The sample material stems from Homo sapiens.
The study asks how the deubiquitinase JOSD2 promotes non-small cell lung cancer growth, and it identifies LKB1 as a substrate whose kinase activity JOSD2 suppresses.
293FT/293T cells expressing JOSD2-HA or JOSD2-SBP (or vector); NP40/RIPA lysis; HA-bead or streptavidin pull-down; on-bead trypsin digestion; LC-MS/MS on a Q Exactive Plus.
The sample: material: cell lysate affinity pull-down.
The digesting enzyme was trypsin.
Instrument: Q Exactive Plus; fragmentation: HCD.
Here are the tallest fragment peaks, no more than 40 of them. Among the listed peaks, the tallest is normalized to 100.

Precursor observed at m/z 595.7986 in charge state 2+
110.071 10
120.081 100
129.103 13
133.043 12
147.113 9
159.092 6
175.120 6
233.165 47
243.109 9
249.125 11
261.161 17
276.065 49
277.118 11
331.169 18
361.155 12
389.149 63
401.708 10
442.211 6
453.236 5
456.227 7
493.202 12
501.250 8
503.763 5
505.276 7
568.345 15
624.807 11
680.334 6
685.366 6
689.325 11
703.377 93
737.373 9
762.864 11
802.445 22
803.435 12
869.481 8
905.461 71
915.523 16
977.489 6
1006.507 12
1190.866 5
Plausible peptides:
#1 C[Carbamidomethyl]DLVPTWATK	confident, 99%
Modifications: carbamidomethylation on C1
Error: +2.1 ppm
Bonds covered: 5 of 9
From protein: Nucleolar GTP-binding protein 2 (GNL2, Q13823)
Residues: 257-266
Neutral mass: 1189.583 Da
Peak assignments: 703.377 y6 | 389.149 b3 | 276.065 b2 | 802.445 y7 | 915.523 y8 | 129.103 y1-H2O | 133.043 a1 | 361.155 a3 | 147.113 y1 | 456.227 internal PTWA | 505.276 y4 | 685.366 y6-H2O | 159.092 imm(W)